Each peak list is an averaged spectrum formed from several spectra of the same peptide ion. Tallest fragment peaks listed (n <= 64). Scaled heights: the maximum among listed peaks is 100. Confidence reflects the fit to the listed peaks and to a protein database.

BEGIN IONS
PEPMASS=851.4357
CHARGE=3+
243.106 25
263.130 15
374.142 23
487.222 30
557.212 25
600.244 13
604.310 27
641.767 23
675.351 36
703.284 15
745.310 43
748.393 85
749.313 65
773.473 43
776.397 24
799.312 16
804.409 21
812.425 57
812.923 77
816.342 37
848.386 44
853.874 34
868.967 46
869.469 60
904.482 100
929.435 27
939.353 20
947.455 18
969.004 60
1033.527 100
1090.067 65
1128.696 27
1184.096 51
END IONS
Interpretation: NAGMLEEALQGVDLVVHTAGPFQR (0.99)
Mods: none
Explained intensity: 73%
Bond coverage: 12 of 23
Order taken from the database: N1-A2, G11-H17, G20-R24
Fragment ions: y(5)+ = 604.310, y(6)+ = 675.351, y(7)+ = 776.397, y(14)++ = 748.393, y(15)++ = 812.425, y(16)++ = 868.967, y(17)++ = 904.482, y(18)++ = 969.004, y(19)++ = 1033.527, y(20)++ = 1090.067, y(22)++ = 1184.096, b(3)+ = 243.106, b(4)+ = 374.142, b(5)+ = 487.222, b(7)+ = 745.310, b(8)+ = 816.342, b(9)+ = 929.435, b(8)-NH3+ = 799.312, y(15)++ isotope = 812.923, y(16)++ isotope = 869.469

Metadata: This sample is of Zea mays origin. For these spectra the fragmentation method was CID.